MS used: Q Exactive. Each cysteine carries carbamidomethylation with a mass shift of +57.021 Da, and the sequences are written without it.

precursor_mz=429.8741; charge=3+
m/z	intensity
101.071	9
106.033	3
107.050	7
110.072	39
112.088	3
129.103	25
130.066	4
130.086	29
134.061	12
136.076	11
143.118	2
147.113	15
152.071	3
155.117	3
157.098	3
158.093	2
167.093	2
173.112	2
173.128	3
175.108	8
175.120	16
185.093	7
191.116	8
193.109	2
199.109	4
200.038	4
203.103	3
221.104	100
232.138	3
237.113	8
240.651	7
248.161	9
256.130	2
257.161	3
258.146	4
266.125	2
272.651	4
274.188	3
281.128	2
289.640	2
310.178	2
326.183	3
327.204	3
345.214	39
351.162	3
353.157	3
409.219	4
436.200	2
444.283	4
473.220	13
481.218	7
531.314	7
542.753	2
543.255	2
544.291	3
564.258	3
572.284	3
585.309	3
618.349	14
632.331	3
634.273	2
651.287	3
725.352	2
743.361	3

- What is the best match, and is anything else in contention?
  KAGS(+79.97)M(+15.99)VSSVPTK, near certain, 99%

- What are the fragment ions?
  y1	147.113
y2	248.161
y3	345.214
y3^2+	173.112
y4	444.283
y5	531.314
y6	618.349
b3	257.161
y1-H2O	129.103
y1-NH3	130.086
y3-H2O	327.204
b4-H3PO4	326.183
b5-H3PO4	473.220
b5-H3PO4^2+	237.113
b6-H3PO4	572.284

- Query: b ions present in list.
  b3.

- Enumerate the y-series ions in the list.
  y1, y2, y3, y4, y5 and y6.

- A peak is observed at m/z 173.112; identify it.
  m/z 173.112 represents y3^2+, namely the last 3 residues (PTK), charge 2+.

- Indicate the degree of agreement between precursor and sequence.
  The theoretical value, m/z 429.8720, yields a relative error of +4.9 ppm.